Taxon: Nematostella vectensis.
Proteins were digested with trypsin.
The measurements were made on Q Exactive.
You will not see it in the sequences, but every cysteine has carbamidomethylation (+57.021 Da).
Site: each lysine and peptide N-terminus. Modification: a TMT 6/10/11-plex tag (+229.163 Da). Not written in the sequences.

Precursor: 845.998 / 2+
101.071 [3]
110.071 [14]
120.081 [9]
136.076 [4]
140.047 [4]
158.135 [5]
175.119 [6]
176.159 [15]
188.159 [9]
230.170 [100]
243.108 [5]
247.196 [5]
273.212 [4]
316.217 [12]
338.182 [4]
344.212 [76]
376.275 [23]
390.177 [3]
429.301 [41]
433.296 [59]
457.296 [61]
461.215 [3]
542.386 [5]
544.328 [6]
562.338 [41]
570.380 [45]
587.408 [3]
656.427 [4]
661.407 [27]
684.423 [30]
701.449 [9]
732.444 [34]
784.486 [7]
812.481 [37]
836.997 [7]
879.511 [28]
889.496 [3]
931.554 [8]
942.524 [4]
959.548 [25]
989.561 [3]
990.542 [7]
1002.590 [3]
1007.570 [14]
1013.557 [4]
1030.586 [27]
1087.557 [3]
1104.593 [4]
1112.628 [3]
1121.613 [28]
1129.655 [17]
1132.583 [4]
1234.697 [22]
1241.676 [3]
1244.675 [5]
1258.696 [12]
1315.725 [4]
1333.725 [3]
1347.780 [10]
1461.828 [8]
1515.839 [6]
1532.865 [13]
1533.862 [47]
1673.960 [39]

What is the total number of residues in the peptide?
The peptide has 11 residues.

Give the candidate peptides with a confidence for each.
NILNQFAVEGK
Match confidence: 99%

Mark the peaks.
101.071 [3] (imm. Q)
110.071 [14] (?)
120.081 [9] (imm. F)
136.076 [4] (?)
140.047 [4] (?)
158.135 [5] (?)
175.119 [6] (?)
176.159 [15] (?)
188.159 [9] (?)
230.170 [100] (tag ion)
243.108 [5] (NQ internal)
247.196 [5] (?)
273.212 [4] (?)
316.217 [12] (a1)
338.182 [4] (?)
344.212 [76] (b1)
376.275 [23] (y1)
390.177 [3] (NQF internal)
429.301 [41] (a2)
433.296 [59] (y2)
457.296 [61] (b2)
461.215 [3] (NQFA internal)
542.386 [5] (a3)
544.328 [6] (y3-H2O)
562.338 [41] (y3)
570.380 [45] (b3)
587.408 [3] (?)
656.427 [4] (a4)
661.407 [27] (y4)
684.423 [30] (b4)
701.449 [9] (?)
732.444 [34] (y5)
784.486 [7] (a5)
812.481 [37] (b5)
836.997 [7] (precursor-H2O 2+)
879.511 [28] (y6)
889.496 [3] (?)
931.554 [8] (a6)
942.524 [4] (b6-NH3)
959.548 [25] (b6)
989.561 [3] (y7-H2O)
990.542 [7] (y7-NH3)
1002.590 [3] (a7)
1007.570 [14] (y7)
1013.557 [4] (b7-NH3)
1030.586 [27] (b7)
1087.557 [3] (?)
1104.593 [4] (y8-NH3)
1112.628 [3] (b8-NH3)
1121.613 [28] (y8)
1129.655 [17] (b8)
1132.583 [4] (?)
1234.697 [22] (y9)
1241.676 [3] (b9-NH3)
1244.675 [5] (?)
1258.696 [12] (b9)
1315.725 [4] (b10)
1333.725 [3] (?)
1347.780 [10] (y10)
1461.828 [8] (?)
1515.839 [6] (?)
1532.865 [13] (?)
1533.862 [47] (?)
1673.960 [39] (?)